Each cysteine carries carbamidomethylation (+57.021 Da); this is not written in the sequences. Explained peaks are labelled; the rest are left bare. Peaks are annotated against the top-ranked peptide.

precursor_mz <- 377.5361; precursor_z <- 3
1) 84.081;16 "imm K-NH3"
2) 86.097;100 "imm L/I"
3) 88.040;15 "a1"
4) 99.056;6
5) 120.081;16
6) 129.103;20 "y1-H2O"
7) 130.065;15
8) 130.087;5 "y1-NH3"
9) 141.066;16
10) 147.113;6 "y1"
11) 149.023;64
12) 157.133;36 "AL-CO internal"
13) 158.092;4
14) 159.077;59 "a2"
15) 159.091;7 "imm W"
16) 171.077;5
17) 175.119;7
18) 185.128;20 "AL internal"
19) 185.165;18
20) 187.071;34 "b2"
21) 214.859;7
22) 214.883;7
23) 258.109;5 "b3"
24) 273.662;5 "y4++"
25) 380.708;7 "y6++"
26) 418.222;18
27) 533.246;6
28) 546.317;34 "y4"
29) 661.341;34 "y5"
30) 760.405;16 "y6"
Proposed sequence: DAALVDGWRK
Estimated confidence: 0.99
Not ruled out: none
Molecular formula: C50H79N15O15
Mass error: -1.4 ppm
Explained intensity: 69%
Backbone bonds with an ion: 6 of 9
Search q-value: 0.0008
Protein's organism: Dreissena polymorpha
Neutral mass: 1129.586 Da

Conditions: Biological source: Dreissena polymorpha. Cleavage enzyme: trypsin. Run on Q Exactive HF.